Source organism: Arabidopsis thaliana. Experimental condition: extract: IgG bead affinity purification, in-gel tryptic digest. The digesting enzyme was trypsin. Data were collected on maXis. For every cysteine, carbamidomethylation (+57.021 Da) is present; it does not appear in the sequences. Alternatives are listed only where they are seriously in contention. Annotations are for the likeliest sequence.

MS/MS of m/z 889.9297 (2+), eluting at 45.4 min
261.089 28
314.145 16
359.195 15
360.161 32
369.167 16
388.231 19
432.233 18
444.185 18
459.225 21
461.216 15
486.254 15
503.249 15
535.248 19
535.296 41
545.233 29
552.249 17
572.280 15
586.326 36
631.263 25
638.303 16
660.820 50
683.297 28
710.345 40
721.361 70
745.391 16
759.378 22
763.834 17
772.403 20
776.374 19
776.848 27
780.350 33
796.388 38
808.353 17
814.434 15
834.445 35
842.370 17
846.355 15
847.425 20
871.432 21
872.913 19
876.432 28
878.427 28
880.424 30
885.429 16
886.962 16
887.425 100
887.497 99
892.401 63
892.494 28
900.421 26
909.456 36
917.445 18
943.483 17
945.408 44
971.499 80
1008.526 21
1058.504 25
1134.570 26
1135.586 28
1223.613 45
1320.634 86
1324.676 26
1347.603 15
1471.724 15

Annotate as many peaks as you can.
- 261.089: b(2)
- 360.161: b(3)
- 388.231: y(3)
- 459.225: b(4)
- 486.254: y(8)(2+)
- 535.296: y(4)
- 660.820: y(11)(2+)
- 710.345: y(12)(2+)
- 721.361: y(6)
- 808.353: b(7)
- 834.445: y(7)
- 945.408: b(8)
- 971.499: y(8)
- 1058.504: b(9)
- 1134.570: y(9)
- 1320.634: y(11)

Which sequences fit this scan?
{"MEVVGEYHIGEFVNR": 0.99}

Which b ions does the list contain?
b2, b3, b4, b7, b8 and b9.

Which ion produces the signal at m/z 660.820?
m/z 660.820 = y(11)(2+); the last 11 residues (GEYHIGEFVNR), charge 2+.

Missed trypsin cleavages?
Missed cleavages: none.